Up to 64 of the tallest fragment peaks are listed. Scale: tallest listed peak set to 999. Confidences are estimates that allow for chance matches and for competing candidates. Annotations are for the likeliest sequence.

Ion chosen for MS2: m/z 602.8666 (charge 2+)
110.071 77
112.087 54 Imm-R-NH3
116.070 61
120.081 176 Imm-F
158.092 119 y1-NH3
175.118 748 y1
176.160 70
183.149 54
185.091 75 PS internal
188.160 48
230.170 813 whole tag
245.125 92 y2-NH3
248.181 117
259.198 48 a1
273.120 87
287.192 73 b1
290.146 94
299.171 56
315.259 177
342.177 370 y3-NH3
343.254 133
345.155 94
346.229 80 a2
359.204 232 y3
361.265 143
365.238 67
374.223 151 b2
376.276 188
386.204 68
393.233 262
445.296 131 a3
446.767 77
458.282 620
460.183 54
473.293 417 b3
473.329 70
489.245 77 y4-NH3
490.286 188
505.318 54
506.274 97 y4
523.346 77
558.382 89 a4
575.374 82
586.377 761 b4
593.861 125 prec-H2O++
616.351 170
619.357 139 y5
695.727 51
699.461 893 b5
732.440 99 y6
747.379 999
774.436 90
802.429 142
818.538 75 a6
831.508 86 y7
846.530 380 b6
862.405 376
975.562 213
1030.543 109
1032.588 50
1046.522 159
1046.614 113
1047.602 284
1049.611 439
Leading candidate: [TMT6plex]-GSVLLFPSR, probability 99%
Modified residues: a TMT 6/10/11-plex tag on the N-terminus
Chemical formula: C53[13C]4H94N13[15N]O14
Calculated mass: 1203.7178 Da
Explained intensity: 51%
Species: Canis lupus

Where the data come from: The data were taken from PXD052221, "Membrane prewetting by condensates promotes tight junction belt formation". The sample under study is from Canis lupus familiaris. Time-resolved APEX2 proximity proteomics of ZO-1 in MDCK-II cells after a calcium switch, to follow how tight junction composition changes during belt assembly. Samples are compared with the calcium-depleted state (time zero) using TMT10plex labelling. Sample details: strain: MDCK-II. The sample was digested using trypsin. Mass spectrometer used: Orbitrap Fusion Lumos.